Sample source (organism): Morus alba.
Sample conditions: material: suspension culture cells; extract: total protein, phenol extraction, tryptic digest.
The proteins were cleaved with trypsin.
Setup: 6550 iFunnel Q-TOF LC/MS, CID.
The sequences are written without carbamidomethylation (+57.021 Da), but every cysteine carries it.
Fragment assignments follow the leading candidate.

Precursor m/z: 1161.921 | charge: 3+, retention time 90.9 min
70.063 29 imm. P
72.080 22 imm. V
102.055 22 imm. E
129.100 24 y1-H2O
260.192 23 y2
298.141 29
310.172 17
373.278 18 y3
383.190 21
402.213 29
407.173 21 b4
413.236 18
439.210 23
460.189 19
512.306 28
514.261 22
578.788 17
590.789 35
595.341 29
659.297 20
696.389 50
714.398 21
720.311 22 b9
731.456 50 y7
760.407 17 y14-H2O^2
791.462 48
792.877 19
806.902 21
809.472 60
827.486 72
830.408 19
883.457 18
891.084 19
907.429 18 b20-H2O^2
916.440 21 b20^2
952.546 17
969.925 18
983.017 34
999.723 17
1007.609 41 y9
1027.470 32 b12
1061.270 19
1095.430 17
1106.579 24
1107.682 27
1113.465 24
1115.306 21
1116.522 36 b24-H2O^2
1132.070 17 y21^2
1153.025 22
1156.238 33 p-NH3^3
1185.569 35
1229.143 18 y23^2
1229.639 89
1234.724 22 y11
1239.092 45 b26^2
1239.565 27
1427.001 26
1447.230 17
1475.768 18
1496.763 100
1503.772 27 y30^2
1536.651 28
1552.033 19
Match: MFAGAGGGALGHPPPDSPTLDSSEQVYISSLALLK
Probability: 90%
Modifications: none; Calculated mass: 3482.7392 Da; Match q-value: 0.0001; Protein: 26S proteasome non-ATPase regulatory subunit 14 (L484_003377, W9R085); Residues the ladder does not order: M1-G4, G6-A9, L10-H12, P15-L20, D21-E24, Q25-V26, Y27-I28, S29-A32, L34-K35